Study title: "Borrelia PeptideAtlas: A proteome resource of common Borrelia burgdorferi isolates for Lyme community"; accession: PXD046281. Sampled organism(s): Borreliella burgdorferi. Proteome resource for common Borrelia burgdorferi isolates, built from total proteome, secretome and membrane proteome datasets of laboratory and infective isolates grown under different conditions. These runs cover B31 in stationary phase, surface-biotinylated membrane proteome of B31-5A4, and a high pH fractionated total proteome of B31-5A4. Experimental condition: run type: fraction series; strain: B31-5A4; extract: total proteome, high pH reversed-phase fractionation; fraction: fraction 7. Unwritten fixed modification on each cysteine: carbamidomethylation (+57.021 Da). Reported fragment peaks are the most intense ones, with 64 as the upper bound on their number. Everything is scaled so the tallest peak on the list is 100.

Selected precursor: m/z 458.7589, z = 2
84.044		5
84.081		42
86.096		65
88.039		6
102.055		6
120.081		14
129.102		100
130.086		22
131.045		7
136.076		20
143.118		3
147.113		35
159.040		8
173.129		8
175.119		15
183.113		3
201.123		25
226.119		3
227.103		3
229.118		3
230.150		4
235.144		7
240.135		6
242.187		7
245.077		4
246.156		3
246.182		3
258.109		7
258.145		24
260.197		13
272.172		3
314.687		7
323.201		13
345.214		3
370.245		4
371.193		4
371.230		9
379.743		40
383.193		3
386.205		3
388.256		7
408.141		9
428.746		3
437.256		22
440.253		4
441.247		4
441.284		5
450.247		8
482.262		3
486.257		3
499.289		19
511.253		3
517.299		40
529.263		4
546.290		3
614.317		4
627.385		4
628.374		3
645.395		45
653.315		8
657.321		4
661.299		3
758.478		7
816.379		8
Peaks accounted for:
Imm-E-H2O: 84.04
Imm-K-NH3: 84.08
Imm-L/I: 86.10
Imm-E: 102.06
y1-H2O: 129.10
y1-NH3: 130.09
y1: 147.11
y2-H2O: 242.19
y2: 260.20
y5-NH3^2+: 314.69
y5^2+: 323.20
y3-H2O: 370.25
internal EQL: 371.19
y3-NH3: 371.23
internal KEQ: 386.21
y3: 388.26
prec-NH3^2+: 450.25
y4-H2O: 499.29
y4: 517.30
y5-H2O: 627.39
y5-NH3: 628.37
y5: 645.40
First choice: RN(deam)KEQLK
Reliability: 90%
Calculated mass: 915.5138 Da; Matched intensity: 59%; Bond coverage: 5 of 6